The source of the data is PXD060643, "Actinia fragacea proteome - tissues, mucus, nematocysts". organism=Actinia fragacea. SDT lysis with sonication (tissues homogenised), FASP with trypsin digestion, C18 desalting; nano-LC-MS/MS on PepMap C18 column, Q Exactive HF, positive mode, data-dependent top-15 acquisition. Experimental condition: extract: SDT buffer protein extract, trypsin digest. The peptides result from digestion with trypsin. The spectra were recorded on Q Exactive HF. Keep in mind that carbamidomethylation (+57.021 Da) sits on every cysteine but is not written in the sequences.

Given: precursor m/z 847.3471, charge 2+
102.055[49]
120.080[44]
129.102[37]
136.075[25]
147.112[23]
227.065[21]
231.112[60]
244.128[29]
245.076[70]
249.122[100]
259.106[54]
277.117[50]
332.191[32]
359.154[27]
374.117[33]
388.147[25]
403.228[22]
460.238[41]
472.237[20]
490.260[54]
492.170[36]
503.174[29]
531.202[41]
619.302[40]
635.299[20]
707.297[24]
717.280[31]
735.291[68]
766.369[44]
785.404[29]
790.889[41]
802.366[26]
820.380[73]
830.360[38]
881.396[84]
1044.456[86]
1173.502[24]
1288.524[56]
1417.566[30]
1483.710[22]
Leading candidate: EFEDEYDFESANAK
Confidence in the match: 0.99
Chemical formula: C74H100N16O30; Error: +0.3 ppm; Backbone bonds with an ion: 11 of 13; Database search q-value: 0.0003; Protein match: Protein LSM14 homolog A-like (LOC116304728, A0A6P8ITX6); Protein positions: 278-291
Assignments:
102.055[49] (a1+)
120.080[44] (immonium F)
129.102[37] (y1-H2O+)
136.075[25] (immonium Y)
147.112[23] (y1+)
227.065[21] (internal ED-H2O)
231.112[60] (?)
244.128[29] (?)
245.076[70] (internal ED)
249.122[100] (a2+)
259.106[54] (b2-H2O+)
277.117[50] (b2+)
332.191[32] (y3+)
359.154[27] (?)
374.117[33] (internal EDE)
388.147[25] (b3-H2O+)
403.228[22] (y4+)
460.238[41] (?)
472.237[20] (?)
490.260[54] (y5+)
492.170[36] (?)
503.174[29] (b4-H2O+)
531.202[41] (?)
619.302[40] (y6+)
635.299[20] (?)
707.297[24] (?)
717.280[31] (?)
735.291[68] (?)
766.369[44] (y7+)
785.404[29] (?)
790.889[41] (?)
802.366[26] (?)
820.380[73] (?)
830.360[38] (?)
881.396[84] (y8+)
1044.456[86] (y9+)
1173.502[24] (y10+)
1288.524[56] (y11+)
1417.566[30] (y12+)
1483.710[22] (?)